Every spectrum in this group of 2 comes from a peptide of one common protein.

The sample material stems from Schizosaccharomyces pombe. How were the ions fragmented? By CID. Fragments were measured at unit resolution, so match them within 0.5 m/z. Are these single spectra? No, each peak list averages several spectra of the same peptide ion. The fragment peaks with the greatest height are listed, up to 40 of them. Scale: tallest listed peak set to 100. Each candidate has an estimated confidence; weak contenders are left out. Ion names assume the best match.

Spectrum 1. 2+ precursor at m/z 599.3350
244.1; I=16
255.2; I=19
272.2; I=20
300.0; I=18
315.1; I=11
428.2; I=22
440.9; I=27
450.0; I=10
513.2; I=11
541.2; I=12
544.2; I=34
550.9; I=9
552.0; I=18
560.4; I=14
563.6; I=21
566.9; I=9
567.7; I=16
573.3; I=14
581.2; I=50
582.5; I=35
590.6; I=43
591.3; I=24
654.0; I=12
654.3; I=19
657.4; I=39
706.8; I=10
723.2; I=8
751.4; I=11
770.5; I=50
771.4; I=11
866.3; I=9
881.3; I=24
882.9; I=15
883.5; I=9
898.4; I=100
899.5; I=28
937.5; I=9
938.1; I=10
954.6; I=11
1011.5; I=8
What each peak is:
| m/z | ion |
|---|---|
| 244.1 | y2+ |
| 300.0 | b2+ |
| 315.1 | y3+ |
| 428.2 | b3+ |
| 513.2 | a4+ |
| 541.2 | b4+ |
| 544.2 | y5+ |
| 590.6 | precursor-H2O++ |
| 654.3 | b5+ |
| 657.4 | y6+ |
| 751.4 | b6-NH3+ |
| 770.5 | y7+ |
| 771.4 | y7+ isotope |
| 866.3 | b7-NH3+ |
| 883.5 | b7+ |
| 898.4 | y8+ |
| 899.5 | y8+ isotope |
| 937.5 | b8-NH3+ |
| 1011.5 | y9+ |
Top hit: WLQLLNDAPK
Confidence: 0.99

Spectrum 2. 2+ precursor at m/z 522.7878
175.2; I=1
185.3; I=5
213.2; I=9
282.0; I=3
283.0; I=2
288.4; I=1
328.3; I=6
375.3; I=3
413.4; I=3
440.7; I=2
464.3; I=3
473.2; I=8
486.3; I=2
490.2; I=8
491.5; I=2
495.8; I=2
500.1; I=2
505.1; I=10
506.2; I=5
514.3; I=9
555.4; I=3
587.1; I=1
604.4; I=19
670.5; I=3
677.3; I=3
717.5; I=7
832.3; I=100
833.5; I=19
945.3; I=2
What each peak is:
| m/z | ion |
|---|---|
| 175.2 | y1+ |
| 185.3 | a2+ |
| 213.2 | b2+ |
| 288.4 | y2+ |
| 328.3 | b3+ |
| 375.3 | y3+ |
| 413.4 | a4+ |
| 464.3 | y8-H2O++ |
| 490.2 | y4+ |
| 555.4 | b5+ |
| 604.4 | y5+ |
| 670.5 | b6+ |
| 717.5 | y6+ |
| 832.3 | y7+ |
Top hit: VLDLNDSIR
Confidence: 0.99

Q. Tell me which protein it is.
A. Midasin (mdn1, O94248).